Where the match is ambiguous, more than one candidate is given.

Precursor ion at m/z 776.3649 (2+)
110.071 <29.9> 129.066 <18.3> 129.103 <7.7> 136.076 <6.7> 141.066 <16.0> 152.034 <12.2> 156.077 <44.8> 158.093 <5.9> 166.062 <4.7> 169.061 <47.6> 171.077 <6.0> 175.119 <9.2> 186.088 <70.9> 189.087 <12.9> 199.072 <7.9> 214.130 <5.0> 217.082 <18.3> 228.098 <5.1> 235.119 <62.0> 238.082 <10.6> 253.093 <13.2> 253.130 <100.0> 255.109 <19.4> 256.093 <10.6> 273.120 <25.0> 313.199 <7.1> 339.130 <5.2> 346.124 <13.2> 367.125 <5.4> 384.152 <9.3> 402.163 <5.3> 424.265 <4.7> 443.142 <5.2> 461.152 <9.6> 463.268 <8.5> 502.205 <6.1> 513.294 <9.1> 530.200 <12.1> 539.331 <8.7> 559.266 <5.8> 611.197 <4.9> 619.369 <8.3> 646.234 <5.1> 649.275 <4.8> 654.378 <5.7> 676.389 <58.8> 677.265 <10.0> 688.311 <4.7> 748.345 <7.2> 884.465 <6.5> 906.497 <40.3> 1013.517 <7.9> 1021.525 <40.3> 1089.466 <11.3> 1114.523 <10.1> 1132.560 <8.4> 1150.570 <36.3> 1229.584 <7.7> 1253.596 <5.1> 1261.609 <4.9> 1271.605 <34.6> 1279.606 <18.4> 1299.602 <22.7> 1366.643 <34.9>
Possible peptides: {"GQSEEDMVGRPLPH": "secure, 99%"}
Modified residues: none
Chemical formula: C64H102N20O23S
Calculated monoisotopic mass: 1550.7147 Da
Explained intensity: 78%
Protein: Xanthine dehydrogenase/oxidase (XDH, P47989)
Neutral mass: 1550.715 Da
Peak annotations:
110.071 <29.9> [imm(H)] 129.066 <18.3> [?] 129.103 <7.7> [?] 136.076 <6.7> [?] 141.066 <16.0> [?] 152.034 <12.2> [?] 156.077 <44.8> [y1+] 158.093 <5.9> [a2+] 166.062 <4.7> [?] 169.061 <47.6> [b2-NH3+] 171.077 <6.0> [?] 175.119 <9.2> [?] 186.088 <70.9> [b2+] 189.087 <12.9> [internal SE-CO] 199.072 <7.9> [internal SE-H2O] 214.130 <5.0> [internal GR] 217.082 <18.3> [internal SE] 228.098 <5.1> [?] 235.119 <62.0> [y2-H2O+] 238.082 <10.6> [?] 253.093 <13.2> [?] 253.130 <100.0> [y2+] 255.109 <19.4> [b3-H2O+] 256.093 <10.6> [b3-NH3+] 273.120 <25.0> [b3+] 313.199 <7.1> [internal VGR] 339.130 <5.2> [?] 346.124 <13.2> [internal SEE] 367.125 <5.4> [?] 384.152 <9.3> [b4-H2O+] 402.163 <5.3> [b4+] 424.265 <4.7> [internal GRPL] 443.142 <5.2> [?] 461.152 <9.6> [internal SEED] 463.268 <8.5> [y4+] 502.205 <6.1> [?] 513.294 <9.1> [?] 530.200 <12.1> [?] 539.331 <8.7> [?] 559.266 <5.8> [?] 611.197 <4.9> [?] 619.369 <8.3> [y5+] 646.234 <5.1> [b6+] 649.275 <4.8> [?] 654.378 <5.7> [?] 676.389 <58.8> [y6+] 677.265 <10.0> [?] 688.311 <4.7> [?] 748.345 <7.2> [?] 884.465 <6.5> [?] 906.497 <40.3> [y8+] 1013.517 <7.9> [?] 1021.525 <40.3> [y9+] 1089.466 <11.3> [b10+] 1114.523 <10.1> [?] 1132.560 <8.4> [y10-H2O+] 1150.570 <36.3> [y10+] 1229.584 <7.7> [?] 1253.596 <5.1> [?] 1261.609 <4.9> [y11-H2O+] 1271.605 <34.6> [a12+] 1279.606 <18.4> [y11+] 1299.602 <22.7> [b12+] 1366.643 <34.9> [y12+]

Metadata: The sample is from Homo sapiens. The sample: clinical group: histologically normal; time: adult; material: liver; extract: basic reversed-phase peptide fractionation; method: basic reversed-phase fractionation, LTQ Orbitrap Elite; fraction: 19. The fragments were produced by HCD.